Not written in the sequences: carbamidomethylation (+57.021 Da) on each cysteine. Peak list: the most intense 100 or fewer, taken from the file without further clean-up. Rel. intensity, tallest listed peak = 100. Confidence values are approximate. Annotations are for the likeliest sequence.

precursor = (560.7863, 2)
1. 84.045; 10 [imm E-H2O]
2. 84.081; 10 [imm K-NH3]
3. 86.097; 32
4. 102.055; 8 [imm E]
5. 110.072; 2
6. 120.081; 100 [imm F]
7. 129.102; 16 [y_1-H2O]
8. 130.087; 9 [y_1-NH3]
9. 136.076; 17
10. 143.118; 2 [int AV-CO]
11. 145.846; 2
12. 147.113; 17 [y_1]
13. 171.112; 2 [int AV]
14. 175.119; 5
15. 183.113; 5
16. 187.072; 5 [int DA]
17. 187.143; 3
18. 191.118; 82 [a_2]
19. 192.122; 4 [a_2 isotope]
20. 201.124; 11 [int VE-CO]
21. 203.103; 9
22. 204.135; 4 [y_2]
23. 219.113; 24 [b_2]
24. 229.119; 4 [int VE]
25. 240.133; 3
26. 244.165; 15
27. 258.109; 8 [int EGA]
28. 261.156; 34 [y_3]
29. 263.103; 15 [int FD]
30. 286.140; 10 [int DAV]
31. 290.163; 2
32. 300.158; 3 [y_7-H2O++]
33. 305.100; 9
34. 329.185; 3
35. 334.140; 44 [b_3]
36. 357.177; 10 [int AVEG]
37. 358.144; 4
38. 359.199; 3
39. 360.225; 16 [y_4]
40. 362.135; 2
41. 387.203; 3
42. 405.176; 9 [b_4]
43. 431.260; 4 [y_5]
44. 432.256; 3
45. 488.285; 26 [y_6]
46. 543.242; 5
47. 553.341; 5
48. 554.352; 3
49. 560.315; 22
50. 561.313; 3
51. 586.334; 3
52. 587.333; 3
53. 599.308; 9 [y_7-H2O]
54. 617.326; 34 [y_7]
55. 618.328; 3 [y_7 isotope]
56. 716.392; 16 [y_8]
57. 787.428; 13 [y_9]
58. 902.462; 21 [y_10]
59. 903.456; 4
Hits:
  AFDAVEGAVGGK (99%)
Formula: C49H77N13O17
Theoretical neutral mass: 1119.5560 Da
Intensity explained: 77%
From protein: Glucan 1,3-beta-glucosidase (SMACR_08936, A0A8S8ZNZ9)
Protein positions: 228-239
Species: Sordaria macrospora
Precursor neutral mass: 1119.558 Da
Residues the ladder does not order: A1-F2

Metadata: Sample source (organism): Sordaria macrospora. Sample details: genotype: wild type; medium: SWG medium. Digestion: trypsin. Mass spectrometer: Q Exactive HF. Fragmentation method: HCD.